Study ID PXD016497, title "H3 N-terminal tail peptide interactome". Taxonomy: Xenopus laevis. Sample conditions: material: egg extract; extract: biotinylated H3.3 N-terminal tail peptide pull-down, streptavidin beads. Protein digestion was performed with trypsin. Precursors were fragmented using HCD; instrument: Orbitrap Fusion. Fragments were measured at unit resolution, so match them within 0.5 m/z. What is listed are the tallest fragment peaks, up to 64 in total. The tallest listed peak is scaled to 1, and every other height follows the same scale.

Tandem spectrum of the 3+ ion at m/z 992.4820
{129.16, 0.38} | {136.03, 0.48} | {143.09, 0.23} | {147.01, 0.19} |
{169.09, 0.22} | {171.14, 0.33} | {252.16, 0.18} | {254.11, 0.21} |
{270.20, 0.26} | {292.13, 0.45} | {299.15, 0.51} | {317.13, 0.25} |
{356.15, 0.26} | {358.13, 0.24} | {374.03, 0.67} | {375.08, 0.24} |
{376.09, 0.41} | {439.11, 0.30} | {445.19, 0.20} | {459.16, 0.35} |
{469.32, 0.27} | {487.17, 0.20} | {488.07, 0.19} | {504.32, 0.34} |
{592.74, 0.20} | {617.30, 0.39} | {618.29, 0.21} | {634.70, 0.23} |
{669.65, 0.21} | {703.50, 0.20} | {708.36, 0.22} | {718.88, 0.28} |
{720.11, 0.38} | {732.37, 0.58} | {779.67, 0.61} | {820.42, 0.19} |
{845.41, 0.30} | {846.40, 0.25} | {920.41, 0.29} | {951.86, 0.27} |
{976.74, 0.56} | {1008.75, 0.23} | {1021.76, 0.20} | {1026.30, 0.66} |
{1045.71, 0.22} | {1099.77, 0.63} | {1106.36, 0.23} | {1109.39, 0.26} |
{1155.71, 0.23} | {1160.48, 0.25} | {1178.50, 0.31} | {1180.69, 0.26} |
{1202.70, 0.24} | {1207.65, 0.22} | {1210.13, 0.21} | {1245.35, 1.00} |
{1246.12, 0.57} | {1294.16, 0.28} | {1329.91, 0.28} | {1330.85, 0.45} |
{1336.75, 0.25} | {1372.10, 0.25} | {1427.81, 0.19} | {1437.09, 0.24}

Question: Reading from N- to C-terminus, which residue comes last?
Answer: Lysine, K.

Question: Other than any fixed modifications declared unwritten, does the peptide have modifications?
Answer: No modification to report.

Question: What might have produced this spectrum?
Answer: STQGIYQFVLSGEESGNWFLDLKNDK
Assignment confidence: firm

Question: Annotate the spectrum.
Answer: y21++ 1245.35, b4 374.03, y18++ 1026.30, y19++ 1099.77, y6 732.37, y17++ 976.74, b3-H2O 299.15, imm. Y 136.03, y3 376.09, y5 617.30, a5 459.16, y4 504.32, y9 1178.50, y7 845.41, y16++ 920.41, y12++ 718.88, y23++ 1329.91, b4-H2O 356.15, y9-H2O 1160.48, b3 317.13, b4 M+1 375.08, y3-H2O 358.13, b5 487.17, y1 147.01

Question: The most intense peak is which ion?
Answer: Assignment for m/z 1245.35: y21++, i.e. the last 21 residues (YQFVLSGEESGNWFLDLKNDK), charge 2+.

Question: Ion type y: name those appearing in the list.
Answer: y1, y3, y4, y5, y6, y7, y9, y12, y16, y17, y18, y19, y21 and y23.